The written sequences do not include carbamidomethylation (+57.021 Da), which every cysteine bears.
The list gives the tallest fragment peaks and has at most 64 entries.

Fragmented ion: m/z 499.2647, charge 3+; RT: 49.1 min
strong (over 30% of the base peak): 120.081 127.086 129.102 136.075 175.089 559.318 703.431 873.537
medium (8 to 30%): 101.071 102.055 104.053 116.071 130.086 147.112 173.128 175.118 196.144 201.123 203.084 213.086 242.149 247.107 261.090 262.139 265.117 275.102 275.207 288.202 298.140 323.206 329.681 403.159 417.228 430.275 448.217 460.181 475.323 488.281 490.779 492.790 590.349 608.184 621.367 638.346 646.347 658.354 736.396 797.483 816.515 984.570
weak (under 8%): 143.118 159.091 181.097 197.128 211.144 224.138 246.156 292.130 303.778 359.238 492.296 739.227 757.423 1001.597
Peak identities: 175.089 [a2] | 136.075 [Imm-Y] | 873.537 [y8] | 703.431 [y6] | 129.102 [y1-H2O] | 590.349 [y5] | 104.053 [Imm-M] | 203.084 [b2] | 147.112 [y1] | 475.323 [y4] | 492.790 [y9-NH3++] | 102.055 [Imm-E] | 275.207 [y2] | 101.071 [Imm-Q] | 130.086 [y1-NH3] | 984.570 [y9-NH3] | 638.346 [y11-H2O++] | 816.515 [y7] | 1001.597 [y9] | 492.296 [y9-H2O++]
Candidates:
1) AMEYQGIIDSLKK (near certain)
Monoisotopic mass: 1494.7752 Da | Share of listed intensity explained: 43% | Bond coverage: 9 of 12 | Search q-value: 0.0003 | Cleavage: one end was not made by the enzyme | Order not fixed by the main ion series: A1-M2, E3-Y4, S10-L11

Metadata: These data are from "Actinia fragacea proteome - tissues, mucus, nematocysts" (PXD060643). The biological source of the sample is Actinia fragacea. Sample details: extract: SDT buffer protein extract, trypsin digest. Proteins were cut into peptides with trypsin. Instrument = Q Exactive HF; fragmentation = HCD.